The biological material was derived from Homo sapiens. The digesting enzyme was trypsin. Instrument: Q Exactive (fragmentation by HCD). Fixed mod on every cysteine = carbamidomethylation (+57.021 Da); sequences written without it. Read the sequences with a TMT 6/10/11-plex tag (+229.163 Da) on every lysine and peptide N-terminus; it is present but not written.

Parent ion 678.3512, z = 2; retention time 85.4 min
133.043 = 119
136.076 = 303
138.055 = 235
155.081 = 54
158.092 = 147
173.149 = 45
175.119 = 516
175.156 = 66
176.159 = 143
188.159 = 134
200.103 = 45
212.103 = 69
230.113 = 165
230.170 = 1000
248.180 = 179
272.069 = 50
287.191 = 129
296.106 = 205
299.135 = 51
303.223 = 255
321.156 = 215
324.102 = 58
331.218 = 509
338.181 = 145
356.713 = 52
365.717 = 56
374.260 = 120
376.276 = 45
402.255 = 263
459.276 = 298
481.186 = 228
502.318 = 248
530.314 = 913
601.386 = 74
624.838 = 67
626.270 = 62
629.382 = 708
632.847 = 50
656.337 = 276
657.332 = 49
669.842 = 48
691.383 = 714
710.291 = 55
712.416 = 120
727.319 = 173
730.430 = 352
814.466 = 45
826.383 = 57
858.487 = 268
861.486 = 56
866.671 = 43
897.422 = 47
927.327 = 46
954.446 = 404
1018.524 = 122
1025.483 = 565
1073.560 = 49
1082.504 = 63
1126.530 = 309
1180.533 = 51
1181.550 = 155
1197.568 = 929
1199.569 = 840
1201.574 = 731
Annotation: y1 +R = 175.119, y2 +Y = 338.181, y4 +QC = 626.270, y5 +T = 727.319, y6 +V = 826.383, y7 +A = 897.422, y8 +G = 954.446, y9 +A = 1025.483, b1 +T = 331.218, b2 +A = 402.255, b3 +G = 459.276, b4 +A = 530.314, b5 +V = 629.382, b6 +T = 730.430, b7 +Q = 858.487, b8 +C = 1018.524, y1-NH3 = 158.092, y2-NH3 = 321.156, y3-NH3 = 481.186, y5-NH3 = 710.291, b6-H2O = 712.416, a1 = 303.223, a2 = 374.260, a4 = 502.318, a5 = 601.386, parent-NH3 2+ = 669.842, int AGA = 200.103, int TQ-H2O = 212.103, int TQ = 230.113, int CY-CO = 296.106, int CY = 324.102, imm. C(cam) = 133.043, imm. Y = 136.076, intact tag = 230.170
Possible peptides:
- TAGAVTQCYR	0.99
Modifications: only the fixed ones | Explained intensity: 61% | Cleavages seen: 9 of 9 | Protein match: Large ribosomal subunit protein eL20 (RPL18A, Q02543) | Location: 102-111 | Organism: Homo sapiens | Neutral mass: 1354.688 Da | Residues the ladder does not order: none